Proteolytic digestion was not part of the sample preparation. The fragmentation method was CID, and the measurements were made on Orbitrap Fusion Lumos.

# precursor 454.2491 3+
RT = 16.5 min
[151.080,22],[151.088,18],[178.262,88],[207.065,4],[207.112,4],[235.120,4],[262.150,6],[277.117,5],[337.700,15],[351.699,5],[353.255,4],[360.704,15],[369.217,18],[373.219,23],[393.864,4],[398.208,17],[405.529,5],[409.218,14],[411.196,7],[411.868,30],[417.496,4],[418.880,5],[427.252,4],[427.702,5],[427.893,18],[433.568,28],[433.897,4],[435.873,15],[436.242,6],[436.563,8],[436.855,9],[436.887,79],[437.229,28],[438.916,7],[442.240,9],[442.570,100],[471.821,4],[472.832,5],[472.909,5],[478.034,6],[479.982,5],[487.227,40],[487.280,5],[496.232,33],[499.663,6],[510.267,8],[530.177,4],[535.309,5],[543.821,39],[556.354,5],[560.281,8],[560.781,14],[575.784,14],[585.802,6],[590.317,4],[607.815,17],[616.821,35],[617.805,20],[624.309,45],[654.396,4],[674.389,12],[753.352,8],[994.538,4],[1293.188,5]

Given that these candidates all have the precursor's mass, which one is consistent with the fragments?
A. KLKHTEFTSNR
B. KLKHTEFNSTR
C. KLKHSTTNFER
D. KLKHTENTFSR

Answer: D
The b and y ions that match come to 7 for A, 7 for B, 4 for C and 10 for D.

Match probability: 99%
Fragment assignments:
* 262.150 = y2
* 353.255 = b3-NH3
* 360.704 = b6-NH3^2+
* 369.217 = b6^2+
* 409.218 = y3
* 427.702 = y7^2+
* 487.227 = y8-H2O^2+
* 496.232 = y8^2+
* 510.267 = y4
* 560.281 = y9^2+
* 607.815 = y10-H2O^2+
* 616.821 = y10^2+
* 624.309 = y5
* 753.352 = y6